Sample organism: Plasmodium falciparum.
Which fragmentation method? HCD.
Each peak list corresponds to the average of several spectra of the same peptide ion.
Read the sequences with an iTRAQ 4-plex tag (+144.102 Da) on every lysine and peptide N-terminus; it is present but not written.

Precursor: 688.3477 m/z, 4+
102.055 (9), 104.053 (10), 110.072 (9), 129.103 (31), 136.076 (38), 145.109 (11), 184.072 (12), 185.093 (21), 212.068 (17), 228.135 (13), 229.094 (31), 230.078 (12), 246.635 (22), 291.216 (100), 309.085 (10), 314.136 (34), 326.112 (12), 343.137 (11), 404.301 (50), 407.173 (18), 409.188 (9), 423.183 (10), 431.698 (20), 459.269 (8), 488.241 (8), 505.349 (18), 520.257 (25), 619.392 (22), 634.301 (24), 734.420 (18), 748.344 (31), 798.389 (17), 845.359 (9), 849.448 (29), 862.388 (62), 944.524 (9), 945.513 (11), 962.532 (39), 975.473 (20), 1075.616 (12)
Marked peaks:
104.053  imm(M)
145.109  whole tag
228.135  int(IN)
229.094  int(NN)
230.078  int(DN)
291.216  y1
343.137  int(NNN)
404.301  y2
407.173  b2
505.349  y3
520.257  b3
619.392  y4
634.301  b4
734.420  y5
748.344  b5
798.389  b6-CH4SO
845.359  b6-NH3
849.448  y6
862.388  b6
944.524  y7-H2O
945.513  y7-NH3
962.532  y7
975.473  b7
1075.616  y8
Proposed peptide: M[+15.9949]DINNNILNNNNMILDDNTIK
Confidence: confident, 99%
PTMs: oxidation on M1 | Monoisotopic mass: 2749.3618 Da | Backbone bonds with an ion: 14 of 20 | Order taken from the database: M1-D2, L8-M13